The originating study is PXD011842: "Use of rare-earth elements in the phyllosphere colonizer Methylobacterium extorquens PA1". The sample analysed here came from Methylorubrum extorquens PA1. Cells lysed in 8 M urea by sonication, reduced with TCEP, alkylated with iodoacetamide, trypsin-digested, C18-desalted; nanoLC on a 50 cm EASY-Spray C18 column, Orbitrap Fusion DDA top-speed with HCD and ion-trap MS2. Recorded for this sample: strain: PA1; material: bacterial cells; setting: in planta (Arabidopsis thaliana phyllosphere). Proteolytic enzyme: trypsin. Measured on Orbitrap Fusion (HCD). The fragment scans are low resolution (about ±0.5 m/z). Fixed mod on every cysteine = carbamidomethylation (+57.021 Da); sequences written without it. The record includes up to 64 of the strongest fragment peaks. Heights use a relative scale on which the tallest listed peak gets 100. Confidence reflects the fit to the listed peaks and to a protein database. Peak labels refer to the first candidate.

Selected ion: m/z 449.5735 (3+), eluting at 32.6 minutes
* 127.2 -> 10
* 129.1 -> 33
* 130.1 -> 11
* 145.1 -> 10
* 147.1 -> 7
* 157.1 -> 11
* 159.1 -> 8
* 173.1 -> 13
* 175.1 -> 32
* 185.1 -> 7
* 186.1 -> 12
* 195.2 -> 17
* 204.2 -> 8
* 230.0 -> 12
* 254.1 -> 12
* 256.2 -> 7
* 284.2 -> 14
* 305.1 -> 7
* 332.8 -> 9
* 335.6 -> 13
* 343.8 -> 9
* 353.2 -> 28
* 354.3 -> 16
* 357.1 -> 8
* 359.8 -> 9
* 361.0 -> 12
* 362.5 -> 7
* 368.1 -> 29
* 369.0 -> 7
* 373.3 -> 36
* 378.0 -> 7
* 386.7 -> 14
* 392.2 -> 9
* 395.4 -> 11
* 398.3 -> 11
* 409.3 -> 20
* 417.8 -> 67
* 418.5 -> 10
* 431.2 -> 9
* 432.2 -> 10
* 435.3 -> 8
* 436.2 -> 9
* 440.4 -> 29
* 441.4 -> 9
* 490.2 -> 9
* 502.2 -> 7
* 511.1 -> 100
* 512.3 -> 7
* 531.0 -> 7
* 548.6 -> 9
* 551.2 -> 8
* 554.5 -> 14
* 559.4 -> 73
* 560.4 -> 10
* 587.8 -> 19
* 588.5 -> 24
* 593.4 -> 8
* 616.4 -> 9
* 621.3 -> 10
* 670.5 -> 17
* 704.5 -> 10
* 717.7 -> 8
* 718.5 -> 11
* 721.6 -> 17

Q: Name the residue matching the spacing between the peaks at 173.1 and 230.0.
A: The gap is 56.9, which matches glycine (G), residue mass 57.0.

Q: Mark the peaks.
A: y1 +R (175.1), y3 +PH (409.3), y6++ +AVR (368.1), y7++ +V (417.8), y8++ +W (511.1), y9++ +P (559.4), y9+++ (373.3), y10++ +G (587.8), y11++ +G (616.4), b2 +DG (173.1), b3 +G (230.0), a2 (145.1), imm W (159.1)

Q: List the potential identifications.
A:
#1 DGGPWVAVRPHR | confident

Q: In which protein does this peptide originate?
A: Uncharacterized protein (KEC54_26595, A0AAX3WGK3), residues 45 to 56 (shared; other genes: 2).

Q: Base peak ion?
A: m/z 511.1 = y8++; the last 8 residues (WVAVRPHR), charge 2+.

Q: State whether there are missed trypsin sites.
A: Zero missed sites.

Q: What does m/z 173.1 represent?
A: The peak at m/z 173.1 is b2: the first 2 residues (DG), charge 1+.